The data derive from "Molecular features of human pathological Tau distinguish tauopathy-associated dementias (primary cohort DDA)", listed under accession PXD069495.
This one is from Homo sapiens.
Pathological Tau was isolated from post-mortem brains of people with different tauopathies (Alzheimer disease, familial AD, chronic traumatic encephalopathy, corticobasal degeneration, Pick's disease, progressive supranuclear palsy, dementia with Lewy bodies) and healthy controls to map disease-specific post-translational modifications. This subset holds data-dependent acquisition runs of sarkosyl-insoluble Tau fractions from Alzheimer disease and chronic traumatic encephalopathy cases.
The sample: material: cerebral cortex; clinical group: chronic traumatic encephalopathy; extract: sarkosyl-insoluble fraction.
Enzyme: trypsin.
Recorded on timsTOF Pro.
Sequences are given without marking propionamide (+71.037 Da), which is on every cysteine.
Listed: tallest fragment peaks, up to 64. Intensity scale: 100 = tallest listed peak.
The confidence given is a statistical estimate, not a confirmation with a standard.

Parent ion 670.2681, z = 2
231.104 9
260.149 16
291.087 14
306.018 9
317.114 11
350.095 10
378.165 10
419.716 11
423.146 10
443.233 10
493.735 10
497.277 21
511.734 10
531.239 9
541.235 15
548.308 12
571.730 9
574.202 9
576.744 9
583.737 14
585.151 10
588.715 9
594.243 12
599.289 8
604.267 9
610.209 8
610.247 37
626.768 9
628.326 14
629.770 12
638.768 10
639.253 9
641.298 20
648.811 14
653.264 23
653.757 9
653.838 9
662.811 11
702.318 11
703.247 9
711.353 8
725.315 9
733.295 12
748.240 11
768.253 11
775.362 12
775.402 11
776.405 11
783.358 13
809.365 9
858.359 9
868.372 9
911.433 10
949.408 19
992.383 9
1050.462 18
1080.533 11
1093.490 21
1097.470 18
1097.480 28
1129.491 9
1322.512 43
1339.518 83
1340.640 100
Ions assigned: 628.326 -> y5 | 775.362 -> y6 | 949.408 -> y7 | 1050.462 -> y8
Best match: CDTCM[Oxidation]MNVHK
Confidence: high
Molecular formula: C51H86N16O18S4; Share of listed intensity explained: 6%; Bond coverage: 4 of 9; Organism: Homo sapiens; Order not fixed by the main ion series: C1-D2, M6-K10